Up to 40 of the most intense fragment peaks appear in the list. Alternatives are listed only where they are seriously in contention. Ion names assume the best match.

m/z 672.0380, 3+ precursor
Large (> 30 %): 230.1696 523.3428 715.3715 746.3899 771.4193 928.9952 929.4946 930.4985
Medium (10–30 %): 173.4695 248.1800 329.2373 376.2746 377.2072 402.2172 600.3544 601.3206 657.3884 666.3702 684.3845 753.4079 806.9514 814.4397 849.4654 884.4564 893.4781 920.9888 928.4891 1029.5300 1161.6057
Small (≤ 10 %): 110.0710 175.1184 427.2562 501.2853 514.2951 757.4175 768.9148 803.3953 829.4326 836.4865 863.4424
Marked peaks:
376.2746 → y1 +K(tmt)
523.3428 → y2 +F
849.4654 → y5 +PND
1161.6057 → y8 +PQS
757.4175 → y11(2+) +VPR
806.9514 → y12(2+) +V
402.2172 → b2 +(tmt)-GD
501.2853 → b3 +V
600.3544 → b4 +V
427.2562 → b6(2+) +PR
746.3899 → b12(2+)
836.4865 → b6-NH3
666.3702 → precursor-NH3(3+)
230.1696 → whole tag
Candidate: (tmt)-GDVVPRPQSPNDFK(tmt)
Confidence in the match: 99%
Next best: n/a
Modifications: a TMT 6/10/11-plex tag on the N-terminus and a TMT 6/10/11-plex tag on K14; Elemental formula: C84[13C]8H146N22[15N]2O26; Share of listed intensity explained: 36%; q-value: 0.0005; Protein's organism: Chaetomium thermophilum

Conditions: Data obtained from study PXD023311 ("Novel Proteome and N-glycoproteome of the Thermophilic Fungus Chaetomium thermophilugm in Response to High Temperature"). Species sampled: Thermochaetoides thermophila. Sample details: strain: CGMCC 3.17990; material: mycelium; medium: CCM medium; time: 3 days growth; temperature: 30, 50 and 55 °C mixed in one TMT set; fraction: 5. Cleaved with trypsin. Peptides were fragmented with HCD and the spectra were recorded on Q Exactive Plus.